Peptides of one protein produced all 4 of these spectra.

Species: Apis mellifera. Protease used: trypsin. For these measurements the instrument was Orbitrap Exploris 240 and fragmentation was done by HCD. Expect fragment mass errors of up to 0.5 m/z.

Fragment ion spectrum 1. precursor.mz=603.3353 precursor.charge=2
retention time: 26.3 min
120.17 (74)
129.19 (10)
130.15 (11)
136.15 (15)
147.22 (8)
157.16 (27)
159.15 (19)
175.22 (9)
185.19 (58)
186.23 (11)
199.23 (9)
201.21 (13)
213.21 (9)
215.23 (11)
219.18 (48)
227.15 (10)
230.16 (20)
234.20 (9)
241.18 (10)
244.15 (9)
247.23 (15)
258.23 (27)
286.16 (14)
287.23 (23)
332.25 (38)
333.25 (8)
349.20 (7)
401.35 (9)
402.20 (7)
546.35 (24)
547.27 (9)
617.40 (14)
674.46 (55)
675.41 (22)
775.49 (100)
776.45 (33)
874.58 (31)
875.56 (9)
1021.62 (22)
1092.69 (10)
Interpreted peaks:
775.49: y9
120.17: F immonium
185.19: b2
674.46: y8
332.25: b3
776.45: y9 M+1
874.58: y10
157.16: a2 or y1-18
546.35: y6
675.41: y8 M+1
1021.62: y11
617.40: y7
215.23: y2-17
1092.69: y12
875.56: y10 M+1
175.22: y1
547.27: y6 M+1
Match: IAFVTGAGSGIGR
Reliability: 0.99
Alternative assignments: -

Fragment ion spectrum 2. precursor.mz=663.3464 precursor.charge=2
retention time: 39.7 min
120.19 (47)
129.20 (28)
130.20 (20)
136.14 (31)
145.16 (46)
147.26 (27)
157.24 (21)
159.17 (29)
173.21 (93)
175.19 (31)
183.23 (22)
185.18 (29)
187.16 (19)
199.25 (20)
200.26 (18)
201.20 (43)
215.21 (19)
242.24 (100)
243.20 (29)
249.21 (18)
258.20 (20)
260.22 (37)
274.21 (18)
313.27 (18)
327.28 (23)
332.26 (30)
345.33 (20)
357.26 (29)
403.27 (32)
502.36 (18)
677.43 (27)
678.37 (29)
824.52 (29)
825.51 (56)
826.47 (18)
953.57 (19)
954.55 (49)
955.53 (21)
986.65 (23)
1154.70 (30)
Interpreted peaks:
242.24: b3-18
173.21: b2
120.19: F immonium
145.16: a2
260.22: b3
175.19: y1
678.37: a7
824.52: y7
677.43: y6
327.28: y3-18
157.24: y1-18
345.33: y3
953.57: y8
502.36: b5
Match: TASLEFGQFGIR
Reliability: 0.99
Alternative assignments: -

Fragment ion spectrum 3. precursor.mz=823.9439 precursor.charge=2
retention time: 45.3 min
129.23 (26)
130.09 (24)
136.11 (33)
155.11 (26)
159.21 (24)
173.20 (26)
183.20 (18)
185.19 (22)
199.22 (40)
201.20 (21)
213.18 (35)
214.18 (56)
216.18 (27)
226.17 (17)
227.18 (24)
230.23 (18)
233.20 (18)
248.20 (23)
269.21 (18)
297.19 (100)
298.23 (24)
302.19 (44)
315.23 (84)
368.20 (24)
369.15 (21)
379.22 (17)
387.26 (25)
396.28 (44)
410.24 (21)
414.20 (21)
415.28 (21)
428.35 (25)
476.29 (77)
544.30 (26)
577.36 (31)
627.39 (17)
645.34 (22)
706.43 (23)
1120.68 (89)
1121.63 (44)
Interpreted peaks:
297.19: b3-18
1120.68: y10
315.23: b3
476.29: y4
214.18: b2
396.28: b4-18
1121.63: y10 M+1
577.36: y5
129.23: y1-18
706.43: y6
248.20: y2
414.20: b4
410.24: y7(2+)
230.23: y2-18
379.22: y3
Match: VNTVLPGFIETPMTK
Reliability: 0.99
Alternative assignments: -

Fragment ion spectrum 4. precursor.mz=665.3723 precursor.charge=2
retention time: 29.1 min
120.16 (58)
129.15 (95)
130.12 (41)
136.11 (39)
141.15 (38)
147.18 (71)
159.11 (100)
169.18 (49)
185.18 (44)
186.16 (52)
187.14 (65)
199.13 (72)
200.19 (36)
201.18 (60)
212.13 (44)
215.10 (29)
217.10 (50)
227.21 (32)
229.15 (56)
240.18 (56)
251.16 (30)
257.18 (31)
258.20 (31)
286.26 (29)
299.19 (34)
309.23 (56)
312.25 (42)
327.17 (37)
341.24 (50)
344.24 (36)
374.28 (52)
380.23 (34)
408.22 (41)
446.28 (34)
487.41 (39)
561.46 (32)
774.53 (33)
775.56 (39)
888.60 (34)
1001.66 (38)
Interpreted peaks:
129.15: y1-18
147.18: y1
240.18: b3-17
229.15: a3
186.16: b2
374.28: y3
487.41: y4
327.17: b4-17
344.24: b4
774.53: y7
257.18: b3
Match: QGASVIATDINLK
Reliability: 0.99
Alternative assignments: -

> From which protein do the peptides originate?
(3R)-3-hydroxyacyl-CoA dehydrogenase (LOC552493, A0A7M7GJY4).

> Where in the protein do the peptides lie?
IAFVTGAGSGIGR (6-18), QGASVIATDINLK (27-39), TASLEFGQFGIR (168-179), VNTVLPGFIETPMTK (180-194).

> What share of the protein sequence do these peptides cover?
Of 246 residues, they cover 53 (22%).